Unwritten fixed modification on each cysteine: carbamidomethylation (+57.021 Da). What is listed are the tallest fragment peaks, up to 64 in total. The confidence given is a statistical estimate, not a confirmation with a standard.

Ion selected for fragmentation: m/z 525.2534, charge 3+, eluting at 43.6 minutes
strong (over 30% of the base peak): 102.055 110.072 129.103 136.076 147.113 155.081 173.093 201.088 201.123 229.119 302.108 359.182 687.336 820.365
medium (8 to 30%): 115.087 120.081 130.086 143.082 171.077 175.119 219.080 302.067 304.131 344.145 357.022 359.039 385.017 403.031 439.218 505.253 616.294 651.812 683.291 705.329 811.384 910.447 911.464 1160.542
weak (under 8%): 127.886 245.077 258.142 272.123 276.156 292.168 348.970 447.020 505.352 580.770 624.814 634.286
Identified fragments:
ion	m/z
y1 +K	147.113
y2 +E	276.156
y3 +Y	439.218
y5 +DE	683.291
y6 +K	811.384
y7 +V	910.447
y9 +SY	1160.542
y9 2+	580.770
y10 2+ +A	616.294
y11 2+ +A	651.812
y12 2+ +A	687.336
b2 +AE	201.088
b3 +A	272.123
y1-H2O	129.103
y1-NH3	130.086
y2-H2O	258.142
a2	173.093
imm(E)	102.055
imm(Y)	136.076
Candidates, best first:
* AEAAASYVKDEYEK (0.99)
Monoisotopic mass: 1572.7308 Da; Backbone bonds with an ion: 10 of 13; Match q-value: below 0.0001; Measured neutral mass: 1572.738 Da

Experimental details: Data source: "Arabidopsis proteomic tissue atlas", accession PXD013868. In terms of species, the sample is from Arabidopsis thaliana. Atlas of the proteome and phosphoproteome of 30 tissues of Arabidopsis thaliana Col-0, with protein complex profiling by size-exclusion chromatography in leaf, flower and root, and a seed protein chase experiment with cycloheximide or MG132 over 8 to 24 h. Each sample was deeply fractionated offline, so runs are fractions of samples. The sample: strain: Columbia-0; genotype: wild type. Digested with trypsin. Mass spectrometer: Q Exactive HF. Fragmentation method: HCD.